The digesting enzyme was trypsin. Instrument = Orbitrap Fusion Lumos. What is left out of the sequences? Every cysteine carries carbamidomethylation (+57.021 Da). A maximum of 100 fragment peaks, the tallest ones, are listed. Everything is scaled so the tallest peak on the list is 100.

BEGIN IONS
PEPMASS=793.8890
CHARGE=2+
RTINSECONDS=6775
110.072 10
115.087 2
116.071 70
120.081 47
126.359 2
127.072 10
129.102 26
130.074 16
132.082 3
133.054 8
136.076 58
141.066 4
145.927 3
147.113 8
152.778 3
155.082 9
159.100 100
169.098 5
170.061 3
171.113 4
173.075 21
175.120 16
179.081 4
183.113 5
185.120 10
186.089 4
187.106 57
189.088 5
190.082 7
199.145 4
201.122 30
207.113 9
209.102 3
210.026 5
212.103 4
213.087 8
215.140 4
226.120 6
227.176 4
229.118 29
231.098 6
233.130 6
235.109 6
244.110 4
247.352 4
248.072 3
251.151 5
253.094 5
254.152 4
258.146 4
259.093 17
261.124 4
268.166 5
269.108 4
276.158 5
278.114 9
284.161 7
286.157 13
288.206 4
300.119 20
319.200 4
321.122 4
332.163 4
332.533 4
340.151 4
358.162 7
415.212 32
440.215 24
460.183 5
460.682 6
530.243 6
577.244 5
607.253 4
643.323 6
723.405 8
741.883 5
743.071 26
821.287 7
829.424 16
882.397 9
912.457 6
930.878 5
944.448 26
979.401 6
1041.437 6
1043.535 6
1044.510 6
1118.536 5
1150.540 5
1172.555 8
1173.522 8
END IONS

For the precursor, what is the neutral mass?
1585.763 Da; that is (m/z − 1.00728) times 2.

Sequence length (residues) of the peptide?
Its length is 14 residues.

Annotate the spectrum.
{"147.113": "y1", "530.243": "y4", "829.424": "y7", "1043.535": "y9", "187.106": "b2", "415.212": "b4", "643.323": "b6", "944.448": "b9", "1172.555": "b11", "129.102": "y1-H2O", "261.124": "y2-NH3", "169.098": "b2-H2O", "268.166": "b3-H2O", "110.072": "imm(H)"}

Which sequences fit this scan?
SVVEEVN(deam)SVLDHMK
Estimated probability: 0.99

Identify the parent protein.
Glucose-6-phosphate isomerase (CKM354_000692200, A0A9P3CQ39, Cercospora kikuchii), residues 122 to 135; it is shared, with other genes numbering 1.

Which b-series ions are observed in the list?
b2, b4, b6, b9 and b11.

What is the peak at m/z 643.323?
At m/z 643.323 the ion is b6, which denotes the first 6 residues (SVVEEV), charge 1+.